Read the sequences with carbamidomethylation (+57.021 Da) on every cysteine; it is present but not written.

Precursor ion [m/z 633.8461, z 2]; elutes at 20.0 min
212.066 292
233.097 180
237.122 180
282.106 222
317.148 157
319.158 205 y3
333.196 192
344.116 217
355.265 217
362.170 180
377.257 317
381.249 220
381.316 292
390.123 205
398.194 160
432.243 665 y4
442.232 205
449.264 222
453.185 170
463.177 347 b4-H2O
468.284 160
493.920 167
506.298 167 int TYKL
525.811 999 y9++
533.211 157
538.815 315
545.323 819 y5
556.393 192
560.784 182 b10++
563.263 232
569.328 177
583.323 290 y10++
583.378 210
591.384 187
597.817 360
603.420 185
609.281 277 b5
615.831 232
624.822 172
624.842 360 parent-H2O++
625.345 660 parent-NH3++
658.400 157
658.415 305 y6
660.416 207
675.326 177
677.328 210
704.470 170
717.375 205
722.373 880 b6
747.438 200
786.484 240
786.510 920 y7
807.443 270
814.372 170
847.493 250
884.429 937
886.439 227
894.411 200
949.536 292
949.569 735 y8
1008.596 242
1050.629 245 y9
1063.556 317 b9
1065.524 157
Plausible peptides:
1. TDTYKLILN[+0.9840]GK	0.95
Modified residues: deamidation on N9 | Elemental formula: C57H95N13O19 | Monoisotopic mass: 1265.6867 Da | Mass error: -7.2 ppm | Bond coverage: 10 of 10 | Order taken from the database: none

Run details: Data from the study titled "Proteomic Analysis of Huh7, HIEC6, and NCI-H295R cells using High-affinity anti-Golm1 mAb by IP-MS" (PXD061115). Biological source: Homo sapiens. Sample details: strain: NCI-H295R; treatment: control IgG pull-down; extract: immunoprecipitation. The digest was prepared with trypsin. The measurements were made on Bruker Daltonics timsTOF series.